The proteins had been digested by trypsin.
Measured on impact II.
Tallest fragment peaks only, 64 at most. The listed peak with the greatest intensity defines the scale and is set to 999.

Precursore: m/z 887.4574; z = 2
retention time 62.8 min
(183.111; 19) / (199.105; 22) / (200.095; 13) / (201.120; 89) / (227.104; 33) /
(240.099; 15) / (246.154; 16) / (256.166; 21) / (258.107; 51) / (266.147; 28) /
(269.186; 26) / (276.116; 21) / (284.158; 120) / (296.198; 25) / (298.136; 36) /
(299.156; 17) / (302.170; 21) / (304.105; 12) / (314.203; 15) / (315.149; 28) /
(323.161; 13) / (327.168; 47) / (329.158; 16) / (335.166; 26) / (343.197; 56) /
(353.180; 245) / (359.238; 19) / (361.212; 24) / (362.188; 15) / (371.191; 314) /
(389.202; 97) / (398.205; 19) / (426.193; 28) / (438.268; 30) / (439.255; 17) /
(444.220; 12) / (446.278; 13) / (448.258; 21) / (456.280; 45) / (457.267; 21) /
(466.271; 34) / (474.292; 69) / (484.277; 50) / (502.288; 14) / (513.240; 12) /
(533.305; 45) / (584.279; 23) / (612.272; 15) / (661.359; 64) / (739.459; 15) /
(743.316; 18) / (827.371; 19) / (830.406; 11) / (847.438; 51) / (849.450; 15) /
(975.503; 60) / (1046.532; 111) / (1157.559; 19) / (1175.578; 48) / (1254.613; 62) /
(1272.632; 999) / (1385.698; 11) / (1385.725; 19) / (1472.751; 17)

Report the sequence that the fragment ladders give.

The neutral mass calculated from the precursor m/z 887.4574 and charge 2+ is 1772.900 Da.

We read the y series from the C-terminus, starting from water plus a proton (19.018):
y2 246.154: +227.136 = a gap that may be A + R, or L/I + N, or Q + V (this step gives no order)
y3 359.238: +113.084 = L/I
y4 446.278: +87.040 = S
y5 533.305: +87.027 = S
y6 661.359: +128.054 = Q
y7 847.438: +186.079 = W
y8 975.503: +128.065 = Q
y9 1046.532: +71.029 = A
y10 1175.578: +129.046 = E
y11 1272.632: +97.054 = P
y12 1385.725: +113.093 = L/I
y13 1472.751: +87.026 = S
From the last y ion up to MH+: 301.16 = an open gap

Here is the b series, read from the N-terminus and starting from a proton (1.007):
b2 201.120: +200.113 = a gap that may be L/I + S, or T + V (this step gives no order)
b3 302.170: +101.050 = T
b4 389.202: +87.032 = S
b5 502.288: +113.086 = L/I

Partial sequence: [200.113 Da]TSLPEAQWQSSL[227.136 Da]. L stands for leucine or isoleucine, which have the same mass.

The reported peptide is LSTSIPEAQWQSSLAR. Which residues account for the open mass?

200.113 = LS (calculated 200.116)
227.136 = AR (calculated 227.138)
The peptide's calculated mass is 1772.906 Da.

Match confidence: near certain, 99%
Identified fragments:
- 183.111: b2-H2O
- 201.120: b2
- 227.104: PE internal
- 246.154: y2
- 284.158: b3-H2O
- 298.136: PEA internal
- 302.170: b3
- 359.238: y3
- 371.191: b4-H2O
- 389.202: b4
- 446.278: y4
- 474.292: a5
- 484.277: b5-H2O
- 502.288: b5
- 533.305: y5
- 661.359: y6
- 830.406: y7-NH3
- 847.438: y7
- 975.503: y8
- 1046.532: y9
- 1157.559: y10-H2O
- 1175.578: y10
- 1254.613: y11-H2O
- 1272.632: y11
- 1385.725: y12
- 1472.751: y13